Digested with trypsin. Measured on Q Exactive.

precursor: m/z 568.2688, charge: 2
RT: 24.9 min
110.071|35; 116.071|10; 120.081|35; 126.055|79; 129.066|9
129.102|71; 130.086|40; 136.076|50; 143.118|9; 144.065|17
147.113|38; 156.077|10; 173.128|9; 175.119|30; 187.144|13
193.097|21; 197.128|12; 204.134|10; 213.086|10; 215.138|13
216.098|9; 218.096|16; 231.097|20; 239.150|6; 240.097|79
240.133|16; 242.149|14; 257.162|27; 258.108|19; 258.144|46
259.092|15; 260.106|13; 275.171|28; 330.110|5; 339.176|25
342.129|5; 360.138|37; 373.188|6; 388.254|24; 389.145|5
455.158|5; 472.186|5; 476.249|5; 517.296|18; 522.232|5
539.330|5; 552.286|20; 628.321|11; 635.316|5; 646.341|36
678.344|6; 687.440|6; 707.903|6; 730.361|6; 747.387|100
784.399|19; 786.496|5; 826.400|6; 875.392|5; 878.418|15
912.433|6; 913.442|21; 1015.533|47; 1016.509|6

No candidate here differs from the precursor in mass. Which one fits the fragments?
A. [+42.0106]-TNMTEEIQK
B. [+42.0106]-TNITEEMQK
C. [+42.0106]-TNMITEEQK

Answer: A
Totals of matched b and y ions: 10 for A, 5 for B and 7 for C.

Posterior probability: 99%
Labelled peaks: 147.113 y1 +K; 275.171 y2 +Q; 388.254 y3 +I; 517.296 y4 +E; 646.341 y5 +E; 747.387 y6 +T; 878.418 y7 +M; 144.065 b1 +[+42.0106]-T; 258.108 b2 +N; 389.145 b3 +M; 129.102 y1-H2O; 130.086 y1-NH3; 257.162 y2-H2O; 258.144 y2-NH3; 628.321 y5-H2O; 730.361 y6-NH3; 240.097 b2-H2O; 472.186 b4-H2O; 116.071 a1; 342.129 int. TEE-H2O; 360.138 int. TEE